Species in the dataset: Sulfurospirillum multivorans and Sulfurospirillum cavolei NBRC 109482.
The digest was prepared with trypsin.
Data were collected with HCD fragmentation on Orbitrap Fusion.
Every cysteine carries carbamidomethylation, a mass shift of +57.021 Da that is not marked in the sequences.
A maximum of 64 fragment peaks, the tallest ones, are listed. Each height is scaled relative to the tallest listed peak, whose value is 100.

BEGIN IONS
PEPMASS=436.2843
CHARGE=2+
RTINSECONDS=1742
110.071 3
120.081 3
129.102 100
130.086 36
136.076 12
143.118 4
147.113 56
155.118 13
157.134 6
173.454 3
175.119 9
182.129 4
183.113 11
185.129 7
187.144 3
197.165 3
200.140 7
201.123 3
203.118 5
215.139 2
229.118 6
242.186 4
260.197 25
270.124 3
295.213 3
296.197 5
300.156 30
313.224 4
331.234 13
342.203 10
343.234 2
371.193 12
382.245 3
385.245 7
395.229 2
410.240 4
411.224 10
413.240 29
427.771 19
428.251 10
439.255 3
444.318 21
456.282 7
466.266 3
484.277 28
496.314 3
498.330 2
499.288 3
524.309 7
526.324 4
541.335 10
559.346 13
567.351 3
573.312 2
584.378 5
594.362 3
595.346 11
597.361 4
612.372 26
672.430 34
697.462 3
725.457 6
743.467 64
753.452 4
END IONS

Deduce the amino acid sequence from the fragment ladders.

The precursor at m/z 436.2843, charge 2+, has a neutral mass of 870.554 Da.

Reading the y ions from the C-terminus, with water plus a proton (19.018) as the start:
y1 147.113: +128.095 = K
y2 260.197: +113.084 = L/I
y3 331.234: +71.037 = A
y4 444.318: +113.084 = L/I
y5 559.346: +115.028 = D
y6 672.430: +113.084 = L/I
y7 743.467: +71.037 = A
From the last y ion up to MH+: 128.09 = K

b series read N-terminus first; origin at a proton (1.007):
b2 200.140: +199.133 = perhaps A + K (order unknown)
b3 313.224: +113.084 = L/I
b4 428.251: +115.027 = D
b5 541.335: +113.084 = L/I
b6 612.372: +71.037 = A
b7 725.457: +113.085 = L/I
Interval from the last b ion to the full peptide (MH+ less H2O): 128.09 = K

The assignment is KALDLAIK, and calculation gives its mass as 870.554 Da. Note that the steps do not separate L from I.

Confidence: 0.99
Peak identities: y1-H2O at 129.102; y7 at 743.467; y1 at 147.113; y1-NH3 at 130.086; y6 at 672.430; internal ALD at 300.156; internal ALDL at 413.240; b6 at 612.372; y2 at 260.197; y4 at 444.318; precursor-NH3 2+ at 427.771; y5 at 559.346; y3 at 331.234; b6-NH3 at 595.346; b2-NH3 at 183.113; internal LDL at 342.203; b4-NH3 at 411.224; b4 at 428.251; b5 at 541.335; b2 at 200.140; b5-NH3 at 524.309; internal AL at 185.129; b7 at 725.457; internal AL-CO at 157.134; internal LD at 229.118; a6 at 584.378; b3-NH3 at 296.197; b3 at 313.224; b4-H2O at 410.240; b2-H2O at 182.129; y2-H2O at 242.186; b6-H2O at 594.362; a7 at 697.462; b3-H2O at 295.213; internal LD-CO at 201.123